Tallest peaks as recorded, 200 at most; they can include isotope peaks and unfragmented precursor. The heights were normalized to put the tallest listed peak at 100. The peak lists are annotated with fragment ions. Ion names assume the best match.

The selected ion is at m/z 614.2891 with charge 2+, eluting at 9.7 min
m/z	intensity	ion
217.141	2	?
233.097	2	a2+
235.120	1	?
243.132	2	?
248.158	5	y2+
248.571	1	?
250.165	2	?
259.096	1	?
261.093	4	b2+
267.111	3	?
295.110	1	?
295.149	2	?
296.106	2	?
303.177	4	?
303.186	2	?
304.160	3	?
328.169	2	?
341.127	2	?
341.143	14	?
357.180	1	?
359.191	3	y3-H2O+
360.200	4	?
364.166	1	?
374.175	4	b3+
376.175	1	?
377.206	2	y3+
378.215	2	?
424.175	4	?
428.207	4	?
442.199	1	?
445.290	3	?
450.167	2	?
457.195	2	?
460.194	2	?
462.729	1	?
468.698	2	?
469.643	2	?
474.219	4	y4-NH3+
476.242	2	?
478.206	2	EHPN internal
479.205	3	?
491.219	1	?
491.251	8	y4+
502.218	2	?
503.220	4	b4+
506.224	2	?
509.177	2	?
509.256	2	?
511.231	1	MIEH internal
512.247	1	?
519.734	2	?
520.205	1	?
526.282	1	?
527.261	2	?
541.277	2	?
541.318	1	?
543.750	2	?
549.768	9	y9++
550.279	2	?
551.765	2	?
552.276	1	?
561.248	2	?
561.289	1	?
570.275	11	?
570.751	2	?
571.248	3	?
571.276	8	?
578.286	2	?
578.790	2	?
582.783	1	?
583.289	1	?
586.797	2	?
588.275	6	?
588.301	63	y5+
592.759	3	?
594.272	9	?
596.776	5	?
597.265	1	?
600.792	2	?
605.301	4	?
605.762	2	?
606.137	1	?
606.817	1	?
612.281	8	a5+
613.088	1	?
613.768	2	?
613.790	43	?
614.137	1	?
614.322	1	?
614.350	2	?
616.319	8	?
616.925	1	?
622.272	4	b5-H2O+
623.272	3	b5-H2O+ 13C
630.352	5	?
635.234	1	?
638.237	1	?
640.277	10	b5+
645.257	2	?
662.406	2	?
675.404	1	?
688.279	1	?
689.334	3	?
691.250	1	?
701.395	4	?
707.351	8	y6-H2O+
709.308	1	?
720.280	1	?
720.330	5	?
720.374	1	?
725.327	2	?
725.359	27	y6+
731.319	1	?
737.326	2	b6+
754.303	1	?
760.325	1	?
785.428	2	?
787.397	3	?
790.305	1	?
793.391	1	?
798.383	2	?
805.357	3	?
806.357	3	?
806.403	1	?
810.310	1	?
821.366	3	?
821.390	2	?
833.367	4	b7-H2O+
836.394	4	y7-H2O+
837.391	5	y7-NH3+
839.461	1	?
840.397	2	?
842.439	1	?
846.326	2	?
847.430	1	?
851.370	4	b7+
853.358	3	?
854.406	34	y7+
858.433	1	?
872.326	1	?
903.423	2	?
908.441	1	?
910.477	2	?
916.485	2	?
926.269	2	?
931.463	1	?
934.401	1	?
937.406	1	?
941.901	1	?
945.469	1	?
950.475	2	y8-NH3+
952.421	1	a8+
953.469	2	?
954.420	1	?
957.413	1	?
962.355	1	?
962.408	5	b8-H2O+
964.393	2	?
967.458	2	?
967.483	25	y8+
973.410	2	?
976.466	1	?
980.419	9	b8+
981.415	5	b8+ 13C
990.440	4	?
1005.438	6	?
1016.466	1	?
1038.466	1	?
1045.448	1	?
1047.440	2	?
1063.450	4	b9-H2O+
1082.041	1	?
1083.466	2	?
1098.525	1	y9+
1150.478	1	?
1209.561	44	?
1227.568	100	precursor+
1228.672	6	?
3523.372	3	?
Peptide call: EMIEHPNETK 99%
Chemical formula: C51H82N14O19S
Calculated monoisotopic mass: 1226.5601 Da
Error: +2.9 ppm
Intensity explained: 48%
Residues the ladder does not order: T9-K10

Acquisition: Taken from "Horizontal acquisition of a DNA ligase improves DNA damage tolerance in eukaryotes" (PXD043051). The analysed material came from Adineta vaga. Sample conditions: material: whole animal soluble protein extract. Enzyme used for proteolysis: trypsin. Instrument: timsTOF Pro.